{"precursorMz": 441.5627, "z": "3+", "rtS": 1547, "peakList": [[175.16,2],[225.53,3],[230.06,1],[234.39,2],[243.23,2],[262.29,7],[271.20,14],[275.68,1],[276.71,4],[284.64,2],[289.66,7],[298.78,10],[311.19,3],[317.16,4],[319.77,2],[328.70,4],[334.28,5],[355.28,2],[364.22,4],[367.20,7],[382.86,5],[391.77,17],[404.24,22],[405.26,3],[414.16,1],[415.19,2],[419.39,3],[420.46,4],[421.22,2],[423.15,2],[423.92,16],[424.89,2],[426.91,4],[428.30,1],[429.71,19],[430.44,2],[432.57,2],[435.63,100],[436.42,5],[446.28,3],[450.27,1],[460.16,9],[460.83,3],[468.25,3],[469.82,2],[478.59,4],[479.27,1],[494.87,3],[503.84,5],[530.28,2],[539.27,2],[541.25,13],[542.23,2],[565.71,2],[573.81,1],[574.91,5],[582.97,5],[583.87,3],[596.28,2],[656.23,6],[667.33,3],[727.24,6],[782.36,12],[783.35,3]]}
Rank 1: (tmt)-HTQADHSAAR, probability 99%
Error: -2.1 ppm | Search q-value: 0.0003 | Peptide ends: one end was not made by the enzyme | Order not shown by the fragments: none
Assigned peaks: y1 = 175.16, y3 = 317.16, y4 = 404.24, y5 = 541.25, y5^2 = 271.20, y6 = 656.23, y6^2 = 328.70, y7 = 727.24, y7^2 = 364.22, b1 = 367.20, b2 = 468.25, b3 = 596.28, b3^2 = 298.78, b4 = 667.33, b5 = 782.36, b5^2 = 391.77, b6^2 = 460.16, b7^2 = 503.84, b8^2 = 539.27, b9^2 = 574.91, prec-18^3 = 435.63, y4 M+1 = 405.26, y5 M+1 = 542.23, b5 M+1 = 783.35

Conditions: Species sampled: Rattus norvegicus. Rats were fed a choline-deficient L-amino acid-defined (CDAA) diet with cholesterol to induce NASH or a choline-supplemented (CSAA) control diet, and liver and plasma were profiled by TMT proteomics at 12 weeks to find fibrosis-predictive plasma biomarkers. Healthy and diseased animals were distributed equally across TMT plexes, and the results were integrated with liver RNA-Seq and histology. Experimental condition: strain: Han Wistar (RjHan:WI); time: 12 weeks on diet; diet: CDAA and CSAA animals mixed in one TMT plex. Proteins were digested with trypsin. Precursors were fragmented using CID; instrument: Orbitrap Fusion Lumos. MS2 resolution: low (0.5 m/z tolerance).